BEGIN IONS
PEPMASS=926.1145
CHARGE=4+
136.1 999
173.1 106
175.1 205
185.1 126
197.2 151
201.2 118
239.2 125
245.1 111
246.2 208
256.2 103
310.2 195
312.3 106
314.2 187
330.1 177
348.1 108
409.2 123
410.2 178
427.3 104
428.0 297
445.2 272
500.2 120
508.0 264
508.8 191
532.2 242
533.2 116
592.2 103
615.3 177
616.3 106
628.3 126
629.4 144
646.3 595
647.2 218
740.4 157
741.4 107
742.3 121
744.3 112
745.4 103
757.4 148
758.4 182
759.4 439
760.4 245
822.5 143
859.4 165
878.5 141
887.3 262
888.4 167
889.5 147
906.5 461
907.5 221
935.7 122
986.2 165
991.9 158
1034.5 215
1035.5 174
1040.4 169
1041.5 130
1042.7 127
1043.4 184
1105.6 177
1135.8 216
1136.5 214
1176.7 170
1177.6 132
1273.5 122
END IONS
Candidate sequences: {"VREDDEDS[Phospho]DDDGS[Phospho]DEEIDESLAAQFLNSGNVR": "45%", "VREDDEDS[Phospho]DDDGSDEEIDES[Phospho]LAAQFLNSGNVR": "35%", "VREDDEDSDDDGS[Phospho]DEEIDES[Phospho]LAAQFLNSGNVR": "15%"}
These differ only in where the modification sits.
Protein's organism: Mus musculus
Precursor neutral mass: 3700.429 Da
Peak annotations (best match):
- y1+, 175.1
- b2-NH3+, 239.2
- b2+, 256.2
- y4+, 445.2
- b4+, 500.2
- y5+, 532.2
- y5+ isotope, 533.2
- b5+, 615.3
- y6-H2O+, 628.3
- y6+, 646.3
- y6+ isotope, 647.2
- b6+, 744.3
- y7+, 759.4
- y7+ isotope, 760.4
- b7+, 859.4
- y8+, 906.5
- y8+ isotope, 907.5
- b16-H3PO4++, 935.7
- y9+, 1034.5
- y9+ isotope, 1035.5
- b9-H3PO4+, 1043.4
- y10+, 1105.6
- y11+, 1176.7
- y11+ isotope, 1177.6
- b11-H3PO4+, 1273.5

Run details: This one is from Mus musculus. The mass spectrometer was Orbitrap Fusion Lumos. Fragment m/z values are accurate only to about 0.5.